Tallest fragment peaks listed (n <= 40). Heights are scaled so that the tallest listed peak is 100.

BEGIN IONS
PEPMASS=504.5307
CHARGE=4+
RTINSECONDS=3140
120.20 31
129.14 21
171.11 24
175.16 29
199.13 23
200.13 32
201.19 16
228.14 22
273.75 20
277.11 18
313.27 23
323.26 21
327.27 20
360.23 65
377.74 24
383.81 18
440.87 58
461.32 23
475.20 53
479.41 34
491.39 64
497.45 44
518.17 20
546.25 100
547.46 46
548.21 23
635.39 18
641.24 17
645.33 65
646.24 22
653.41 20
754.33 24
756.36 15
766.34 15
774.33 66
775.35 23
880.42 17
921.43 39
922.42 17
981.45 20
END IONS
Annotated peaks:
y(5): 546.25
y(7): 774.33
y(6): 645.33
y(3): 360.23
b(9)++: 491.39
y(4): 475.20
y(8): 921.43
F immonium: 120.20
y(1): 175.16
a(2): 171.11
b(7): 754.33
y(8)++: 461.32
y(7) isotope: 775.35
b(10)++: 548.21
b(2): 199.13
y(6) isotope: 646.24
a(3): 228.14
y(6)++: 323.26
y(5)++: 273.75
b(9): 981.45
y(9)++: 518.17
y(10)+++: 383.81
b(6): 641.24
y(15)++: 880.42
y(8) isotope: 922.42
y(7)-H2O: 756.36
Top hit: TPGRTQLINLFEVADGKR
Posterior probability: 99%
Molecular formula: C88H147N27O27 | Monoisotopic mass: 2014.0960 Da | Matched intensity: 69% | Bond coverage: 13 of 17 | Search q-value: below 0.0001 | Measured neutral mass: 2014.094 Da | Order not fixed by the main ion series: T1-P2, R4-Q6, G16-K17

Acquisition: Cleaved with trypsin. Spectra were recorded on Orbitrap Fusion using HCD fragmentation. Expect fragment mass errors of up to 0.5 m/z.